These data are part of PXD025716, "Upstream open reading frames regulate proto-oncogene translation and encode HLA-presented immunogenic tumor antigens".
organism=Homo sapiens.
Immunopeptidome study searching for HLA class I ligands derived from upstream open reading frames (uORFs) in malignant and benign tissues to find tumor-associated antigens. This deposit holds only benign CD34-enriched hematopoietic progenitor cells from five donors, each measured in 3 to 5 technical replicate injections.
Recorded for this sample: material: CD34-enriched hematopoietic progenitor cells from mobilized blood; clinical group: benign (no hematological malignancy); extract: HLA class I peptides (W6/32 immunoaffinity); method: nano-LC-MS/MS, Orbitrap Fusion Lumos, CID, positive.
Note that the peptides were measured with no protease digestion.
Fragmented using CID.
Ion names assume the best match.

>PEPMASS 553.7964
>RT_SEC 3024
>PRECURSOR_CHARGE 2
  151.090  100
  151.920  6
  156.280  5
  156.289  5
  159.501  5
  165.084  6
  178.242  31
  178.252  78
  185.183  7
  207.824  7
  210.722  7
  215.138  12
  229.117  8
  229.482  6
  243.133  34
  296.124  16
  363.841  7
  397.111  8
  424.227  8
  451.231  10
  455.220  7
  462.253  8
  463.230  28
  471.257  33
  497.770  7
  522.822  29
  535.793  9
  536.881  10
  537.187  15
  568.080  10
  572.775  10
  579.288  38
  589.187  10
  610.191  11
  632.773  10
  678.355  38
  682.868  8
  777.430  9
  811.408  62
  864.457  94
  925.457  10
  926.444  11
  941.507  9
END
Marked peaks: 451.231 [y3], 579.288 [y4], 678.355 [y5], 777.430 [y6], 864.457 [y7], 243.133 [b2], 941.507 [b8], 471.257 [b8^2+], 462.253 [b8-H2O^2+], 215.138 [a2]
Matches:
1. LESVVQERF (firm)
Formula: C49H79N13O16
Explained intensity: 34%
Backbone bonds with an ion: 6 of 8
Protein match: DNA-directed RNA polymerase III subunit RPC3 (POLR3C, Q9BUI4)
Location: 350-358
Organism: Homo sapiens
Neutral mass: 1105.578 Da
Order taken from the database: L1-E2, E7-R8